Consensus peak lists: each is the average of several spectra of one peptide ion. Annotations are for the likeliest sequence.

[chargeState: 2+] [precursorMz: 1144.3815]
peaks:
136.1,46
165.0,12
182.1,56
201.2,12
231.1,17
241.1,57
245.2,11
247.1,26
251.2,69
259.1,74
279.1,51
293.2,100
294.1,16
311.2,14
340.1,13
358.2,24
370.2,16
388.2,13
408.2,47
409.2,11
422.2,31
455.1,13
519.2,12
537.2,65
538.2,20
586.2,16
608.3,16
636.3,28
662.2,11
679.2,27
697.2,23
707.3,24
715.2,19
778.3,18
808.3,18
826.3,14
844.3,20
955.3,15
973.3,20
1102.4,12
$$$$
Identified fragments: 182.1 = y_1; 311.2 = y_2; 279.1 = b_2; 408.2 = b_3; 537.2 = b_4; 636.3 = b_5; 707.3 = b_6; 778.3 = b_7; 293.2 = y_2-H2O; 422.2 = y_3-H2O; 519.2 = b_4-H2O; 251.2 = a_2; 608.3 = a_5; 679.2 = a_6; 136.1 = Y immonium; 409.2 = b_3 M+1; 538.2 = b_4 M+1
Best candidate: DYEEVAAEGGS[Phospho]DDGDEEEEY
Confidence in the match: 0.90
Modified residues: phosphorylation on S11 | Formula: C89H123N20O49P | Calculated mass: 2286.7485 Da | From protein: Tubulin alpha-3 chain (TUBA3, P22275) | Species: Zea mays | Order taken from the database: D1-Y2, E8-E18

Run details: The specimen is from Zea mays. Fragmentation was done with HCD. Fragment masses are of low resolution, good to about 0.5 m/z.